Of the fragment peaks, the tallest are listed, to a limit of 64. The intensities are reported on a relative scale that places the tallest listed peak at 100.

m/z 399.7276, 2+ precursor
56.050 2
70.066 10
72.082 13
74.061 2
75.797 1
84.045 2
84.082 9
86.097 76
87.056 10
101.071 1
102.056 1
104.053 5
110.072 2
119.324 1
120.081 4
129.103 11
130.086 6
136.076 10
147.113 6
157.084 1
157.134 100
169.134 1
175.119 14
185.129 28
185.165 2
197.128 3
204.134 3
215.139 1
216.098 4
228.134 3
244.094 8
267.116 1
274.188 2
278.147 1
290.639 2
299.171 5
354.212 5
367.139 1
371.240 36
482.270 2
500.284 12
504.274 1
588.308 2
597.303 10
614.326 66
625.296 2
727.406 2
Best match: ALNEPVR, 99%
Mods: none
Calculated monoisotopic mass: 797.4396 Da
Bond coverage: 6 of 6
Observed mass: 797.441 Da
Stretches of unproven order: none
Peak identities:
56.050 2 unassigned
70.066 10 imm(P)
72.082 13 imm(V)
74.061 2 unassigned
75.797 1 unassigned
84.045 2 imm(E-H2O)
84.082 9 unassigned
86.097 76 imm(L/I)
87.056 10 imm(N)
101.071 1 unassigned
102.056 1 imm(E)
104.053 5 unassigned
110.072 2 unassigned
119.324 1 unassigned
120.081 4 unassigned
129.103 11 unassigned
130.086 6 unassigned
136.076 10 unassigned
147.113 6 unassigned
157.084 1 unassigned
157.134 100 a2
169.134 1 internal PV-CO
175.119 14 y1
185.129 28 b2
185.165 2 unassigned
197.128 3 internal PV
204.134 3 unassigned
215.139 1 unassigned
216.098 4 internal NE-CO
228.134 3 internal LN
244.094 8 internal NE
267.116 1 unassigned
274.188 2 y2
278.147 1 unassigned
290.639 2 unassigned
299.171 5 b3
354.212 5 y3-NH3
367.139 1 unassigned
371.240 36 y3
482.270 2 y4-H2O
500.284 12 y4
504.274 1 unassigned
588.308 2 unassigned
597.303 10 y5-NH3
614.326 66 y5
625.296 2 unassigned
727.406 2 y6

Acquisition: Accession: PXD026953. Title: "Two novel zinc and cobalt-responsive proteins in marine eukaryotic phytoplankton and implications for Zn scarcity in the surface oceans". Sample conditions: organism: Thalassiosira pseudonana; strain: CCMP1335; material: whole cells; treatment: zinc added (no cobalt); time: log phase; medium: EDTA-buffered trace metal seawater medium. The protein sample was treated with trypsin for digestion. Acquisition was done on Q Exactive.